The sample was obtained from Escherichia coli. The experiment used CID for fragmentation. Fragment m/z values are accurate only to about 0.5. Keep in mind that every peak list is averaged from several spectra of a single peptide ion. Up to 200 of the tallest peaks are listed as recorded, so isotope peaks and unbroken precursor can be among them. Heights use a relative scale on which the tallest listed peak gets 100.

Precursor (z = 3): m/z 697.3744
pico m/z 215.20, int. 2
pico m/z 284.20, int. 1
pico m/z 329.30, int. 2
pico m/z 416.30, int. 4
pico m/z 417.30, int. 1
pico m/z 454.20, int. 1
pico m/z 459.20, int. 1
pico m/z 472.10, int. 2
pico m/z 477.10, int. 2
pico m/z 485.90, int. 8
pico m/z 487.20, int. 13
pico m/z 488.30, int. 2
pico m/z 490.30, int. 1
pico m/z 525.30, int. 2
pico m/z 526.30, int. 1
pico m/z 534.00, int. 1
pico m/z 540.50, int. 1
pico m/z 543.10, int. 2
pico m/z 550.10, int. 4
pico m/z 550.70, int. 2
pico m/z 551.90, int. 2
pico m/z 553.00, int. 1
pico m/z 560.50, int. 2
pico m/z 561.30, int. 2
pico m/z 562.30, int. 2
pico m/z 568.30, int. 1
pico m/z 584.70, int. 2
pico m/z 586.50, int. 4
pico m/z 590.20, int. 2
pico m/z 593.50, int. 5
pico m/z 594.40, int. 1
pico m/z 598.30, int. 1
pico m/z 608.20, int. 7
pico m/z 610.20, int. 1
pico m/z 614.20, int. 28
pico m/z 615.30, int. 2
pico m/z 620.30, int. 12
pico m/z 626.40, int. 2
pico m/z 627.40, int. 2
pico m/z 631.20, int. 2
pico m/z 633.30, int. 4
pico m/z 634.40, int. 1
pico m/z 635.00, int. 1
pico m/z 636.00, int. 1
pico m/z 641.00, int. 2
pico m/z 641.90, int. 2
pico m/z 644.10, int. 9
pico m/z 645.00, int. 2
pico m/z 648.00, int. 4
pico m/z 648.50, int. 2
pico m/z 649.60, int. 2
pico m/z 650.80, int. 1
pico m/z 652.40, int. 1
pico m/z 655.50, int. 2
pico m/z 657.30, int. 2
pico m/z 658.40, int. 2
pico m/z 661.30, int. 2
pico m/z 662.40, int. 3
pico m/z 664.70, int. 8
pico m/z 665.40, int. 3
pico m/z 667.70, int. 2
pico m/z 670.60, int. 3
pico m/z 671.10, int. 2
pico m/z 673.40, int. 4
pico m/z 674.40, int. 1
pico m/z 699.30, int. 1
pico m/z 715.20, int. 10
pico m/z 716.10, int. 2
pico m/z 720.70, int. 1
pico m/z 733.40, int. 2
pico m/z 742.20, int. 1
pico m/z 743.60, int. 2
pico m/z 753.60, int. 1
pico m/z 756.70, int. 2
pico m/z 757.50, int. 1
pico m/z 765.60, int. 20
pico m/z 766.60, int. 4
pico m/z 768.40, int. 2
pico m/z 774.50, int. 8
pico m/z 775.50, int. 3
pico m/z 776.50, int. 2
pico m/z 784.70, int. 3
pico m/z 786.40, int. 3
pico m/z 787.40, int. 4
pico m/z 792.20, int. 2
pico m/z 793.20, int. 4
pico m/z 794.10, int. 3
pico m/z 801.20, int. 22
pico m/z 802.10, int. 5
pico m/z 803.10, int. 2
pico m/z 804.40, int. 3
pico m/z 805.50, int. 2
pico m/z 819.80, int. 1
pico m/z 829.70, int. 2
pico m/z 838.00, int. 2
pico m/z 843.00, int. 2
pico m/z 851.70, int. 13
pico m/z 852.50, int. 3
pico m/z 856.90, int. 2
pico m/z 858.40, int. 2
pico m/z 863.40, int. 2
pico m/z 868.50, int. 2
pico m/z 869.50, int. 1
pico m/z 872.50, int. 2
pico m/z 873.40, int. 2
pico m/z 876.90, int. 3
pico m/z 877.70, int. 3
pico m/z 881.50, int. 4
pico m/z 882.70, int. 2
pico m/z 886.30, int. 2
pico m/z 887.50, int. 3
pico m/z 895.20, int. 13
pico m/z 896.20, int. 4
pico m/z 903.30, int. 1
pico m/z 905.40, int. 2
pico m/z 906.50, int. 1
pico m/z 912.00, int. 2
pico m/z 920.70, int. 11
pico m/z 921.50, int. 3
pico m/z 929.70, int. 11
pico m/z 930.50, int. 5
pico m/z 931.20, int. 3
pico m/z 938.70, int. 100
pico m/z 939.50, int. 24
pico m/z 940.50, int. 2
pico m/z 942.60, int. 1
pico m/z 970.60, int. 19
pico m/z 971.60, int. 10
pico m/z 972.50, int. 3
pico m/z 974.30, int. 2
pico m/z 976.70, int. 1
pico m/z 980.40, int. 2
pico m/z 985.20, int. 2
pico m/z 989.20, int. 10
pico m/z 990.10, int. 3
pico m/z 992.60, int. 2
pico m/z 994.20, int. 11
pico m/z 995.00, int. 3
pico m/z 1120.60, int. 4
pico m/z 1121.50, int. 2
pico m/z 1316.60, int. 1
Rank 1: LTSSTATAATSKPVTSVASGPR (0.99)
Bonds covered: 17 of 21
Protein match: Protein TonB (tonB, P02929)
Location: 133-154
Species: Escherichia coli
Order not fixed by the main ion series: P13-V14, G20-R22
What each peak is: 329.30: y3, 416.30: y4, 417.30: y4 13C, 485.90: y10^2, 487.20: y5, 488.30: y5 13C, 550.10: y11^2, 561.30: b6, 586.50: y6, 593.50: y12^2, 620.30: y20-18^3, 644.10: y13^2, 662.40: b7, 673.40: y7, 674.40: y7 13C, 715.20: y15^2, 765.60: y16^2, 774.50: y8, 775.50: y8 13C, 801.20: y17^2, 804.40: b9, 805.50: b9 13C, 838.00: b18^2, 851.70: y18^2, 881.50: b19^2, 887.50: b10-18, 895.20: y19^2, 929.70: y20-18^2, 938.70: y20^2, 970.60: y10, 971.60: y10 13C, 989.20: y21^2, 1120.60: b12, 1121.50: b12 13C